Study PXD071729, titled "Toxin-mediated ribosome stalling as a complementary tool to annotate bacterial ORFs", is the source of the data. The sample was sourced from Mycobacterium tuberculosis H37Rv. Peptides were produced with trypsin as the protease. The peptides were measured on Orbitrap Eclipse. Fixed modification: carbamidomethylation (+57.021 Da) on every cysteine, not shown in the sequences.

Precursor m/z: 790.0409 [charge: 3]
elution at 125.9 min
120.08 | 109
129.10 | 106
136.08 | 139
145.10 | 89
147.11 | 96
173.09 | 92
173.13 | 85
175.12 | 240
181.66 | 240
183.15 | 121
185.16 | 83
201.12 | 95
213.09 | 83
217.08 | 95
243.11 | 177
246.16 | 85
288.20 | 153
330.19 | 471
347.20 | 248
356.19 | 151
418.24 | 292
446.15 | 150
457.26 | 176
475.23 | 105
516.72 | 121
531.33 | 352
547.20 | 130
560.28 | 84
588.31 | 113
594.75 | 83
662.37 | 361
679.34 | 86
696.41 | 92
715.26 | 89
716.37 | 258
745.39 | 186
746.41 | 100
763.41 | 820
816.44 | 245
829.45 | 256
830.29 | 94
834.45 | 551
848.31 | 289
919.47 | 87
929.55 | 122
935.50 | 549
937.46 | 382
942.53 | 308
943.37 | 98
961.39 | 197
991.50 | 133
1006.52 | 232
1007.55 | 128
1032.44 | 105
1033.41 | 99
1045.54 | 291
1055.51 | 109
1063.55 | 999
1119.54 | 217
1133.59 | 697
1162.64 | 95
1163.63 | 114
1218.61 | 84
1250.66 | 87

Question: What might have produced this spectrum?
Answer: TDNDTWDLASSVGATATMIATAR [very high]

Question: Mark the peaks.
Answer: 175.12 = y1; 246.16 = y2; 347.20 = y3; 418.24 = y4; 531.33 = y5; 662.37 = y6; 763.41 = y7; 834.45 = y8; 935.50 = y9; 1063.55 = y11; 217.08 = b2; 446.15 = b4; 547.20 = b5; 848.31 = b7; 961.39 = b8; 816.44 = y8-H2O; 1045.54 = y11-H2O; 715.26 = b6-H2O; 830.29 = b7-H2O; 943.37 = b8-H2O; 145.10 = internal-AT-CO; 173.09 = internal-AT

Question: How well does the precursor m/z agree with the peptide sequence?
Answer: m/z (calc) = 790.0410; error = -0.2 ppm.